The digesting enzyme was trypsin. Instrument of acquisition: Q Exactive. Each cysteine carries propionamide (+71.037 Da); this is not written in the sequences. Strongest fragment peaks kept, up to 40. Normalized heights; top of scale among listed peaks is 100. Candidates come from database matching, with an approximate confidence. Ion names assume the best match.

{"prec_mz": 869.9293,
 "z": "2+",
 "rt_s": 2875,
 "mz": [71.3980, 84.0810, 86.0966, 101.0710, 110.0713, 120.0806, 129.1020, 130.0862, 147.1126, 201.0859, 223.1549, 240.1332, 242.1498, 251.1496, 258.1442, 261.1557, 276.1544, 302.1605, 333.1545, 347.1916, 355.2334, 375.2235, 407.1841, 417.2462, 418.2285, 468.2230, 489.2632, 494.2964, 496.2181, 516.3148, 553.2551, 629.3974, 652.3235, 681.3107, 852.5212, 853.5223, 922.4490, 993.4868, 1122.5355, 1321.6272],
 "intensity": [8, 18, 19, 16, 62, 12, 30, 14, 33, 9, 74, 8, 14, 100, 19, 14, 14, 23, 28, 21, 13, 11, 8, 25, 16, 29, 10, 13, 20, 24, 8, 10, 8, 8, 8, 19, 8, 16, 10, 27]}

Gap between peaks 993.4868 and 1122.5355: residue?
Spacing 129.0487 -> glutamate (E), residue mass 129.0426.

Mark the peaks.
84.08: imm. K-NH3
86.10: imm. L/I
101.07: imm. Q
110.07: imm. H
129.10: y1-H2O
130.09: y1-NH3
147.11: y1
201.09: internal AE
223.15: a2
242.15: internal QL
251.15: b2
258.14: y2-H2O
276.15: y2
347.19: y3
407.18: b3-H2O
418.23: y4
489.26: y5
553.26: b4
681.31: b5
922.45: b7
993.49: b8
1122.54: b9
1321.63: b11

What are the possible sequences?
1. HLCQQLQAEQAAAEK 99%

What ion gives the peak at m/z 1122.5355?
That peak, m/z 1122.5355, is b9: the first 9 residues (HLCQQLQAE), charge 1+.

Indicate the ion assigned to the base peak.
m/z 251.1496 is due to b2, that is, the first 2 residues (HL), charge 1+.

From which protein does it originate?
Nuclear mitotic apparatus protein 1 (NUMA1, Q14980), residues 1365 to 1379.

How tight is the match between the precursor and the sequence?
The mass error is -1.6 ppm, as the calculated m/z is 869.9307.